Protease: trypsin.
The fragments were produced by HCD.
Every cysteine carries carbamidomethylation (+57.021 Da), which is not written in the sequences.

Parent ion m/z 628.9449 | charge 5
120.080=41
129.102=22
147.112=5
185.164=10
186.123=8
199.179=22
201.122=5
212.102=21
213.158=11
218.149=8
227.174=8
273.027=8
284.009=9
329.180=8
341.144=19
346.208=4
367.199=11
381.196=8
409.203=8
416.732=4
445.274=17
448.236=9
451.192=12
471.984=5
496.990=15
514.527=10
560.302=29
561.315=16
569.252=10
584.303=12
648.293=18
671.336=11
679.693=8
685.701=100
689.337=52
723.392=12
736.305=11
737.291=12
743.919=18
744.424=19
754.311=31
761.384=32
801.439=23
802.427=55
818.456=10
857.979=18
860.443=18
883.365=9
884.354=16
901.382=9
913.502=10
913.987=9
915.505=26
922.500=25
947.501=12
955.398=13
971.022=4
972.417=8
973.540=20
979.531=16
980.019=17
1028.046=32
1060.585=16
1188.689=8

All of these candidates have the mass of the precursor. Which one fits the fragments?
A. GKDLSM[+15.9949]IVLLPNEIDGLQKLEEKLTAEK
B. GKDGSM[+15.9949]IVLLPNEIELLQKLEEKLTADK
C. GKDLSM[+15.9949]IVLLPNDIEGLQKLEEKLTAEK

A.

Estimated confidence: 98%
Peak labels: 129.102 y1-H2O+; 147.112 y1+; 185.164 int. IV-CO; 186.123 b2+; 199.179 int. LL-CO; 201.122 int. LS; 212.102 int. PN; 213.158 int. IV; 227.174 int. LL; 329.180 y3-H2O+; 341.144 int. PNE; 381.196 b7++; 448.236 y4+; 561.315 y5+; 569.252 int. PNEID; 584.303 b6-CH4SO+; 648.293 b6+; 685.701 y18+++; 723.392 y19+++; 743.919 y13++; 744.424 y13++ isotope; 761.384 b7+; 801.439 y14++; 818.456 y7+; 857.979 y15++; 860.443 b8+; 913.502 y16-H2O++; 913.987 y16-NH3++; 922.500 y16++; 947.501 y8+; 971.022 y17-NH3++; 973.540 b9+; 979.531 y17++; 1028.046 y18++; 1060.585 y9+; 1188.689 y10+